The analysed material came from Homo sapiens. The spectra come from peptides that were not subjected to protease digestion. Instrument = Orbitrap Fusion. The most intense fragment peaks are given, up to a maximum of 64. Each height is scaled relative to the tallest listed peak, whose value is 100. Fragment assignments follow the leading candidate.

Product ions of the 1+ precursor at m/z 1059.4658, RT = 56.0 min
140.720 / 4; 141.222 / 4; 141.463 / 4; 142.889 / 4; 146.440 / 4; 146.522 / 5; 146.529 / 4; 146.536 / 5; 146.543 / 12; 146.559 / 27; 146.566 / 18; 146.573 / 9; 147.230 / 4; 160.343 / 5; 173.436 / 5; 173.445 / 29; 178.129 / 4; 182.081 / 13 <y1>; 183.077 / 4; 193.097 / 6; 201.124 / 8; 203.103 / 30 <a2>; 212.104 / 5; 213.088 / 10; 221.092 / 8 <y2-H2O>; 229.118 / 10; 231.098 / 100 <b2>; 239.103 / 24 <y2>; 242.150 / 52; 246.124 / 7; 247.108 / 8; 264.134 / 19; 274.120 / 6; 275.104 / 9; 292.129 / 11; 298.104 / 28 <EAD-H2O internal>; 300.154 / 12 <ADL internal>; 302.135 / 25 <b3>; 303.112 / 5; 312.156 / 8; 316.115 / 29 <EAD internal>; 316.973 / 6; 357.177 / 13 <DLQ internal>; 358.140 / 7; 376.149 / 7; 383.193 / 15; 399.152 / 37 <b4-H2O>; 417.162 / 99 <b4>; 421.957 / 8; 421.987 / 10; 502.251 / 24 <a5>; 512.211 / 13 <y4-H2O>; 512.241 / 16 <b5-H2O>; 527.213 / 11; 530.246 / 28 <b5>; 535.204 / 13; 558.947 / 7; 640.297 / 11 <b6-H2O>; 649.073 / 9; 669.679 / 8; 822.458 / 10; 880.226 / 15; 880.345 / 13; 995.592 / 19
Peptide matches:
- TEADLQYGY: almost certain
Chemical formula: C47H66N10O18; From protein: Cullin-2 (CUL2, Q13617); Protein positions: 119-127; Observed mass: 1058.459 Da; Residues whose order the peaks leave open: T1-E2, Q6-Y7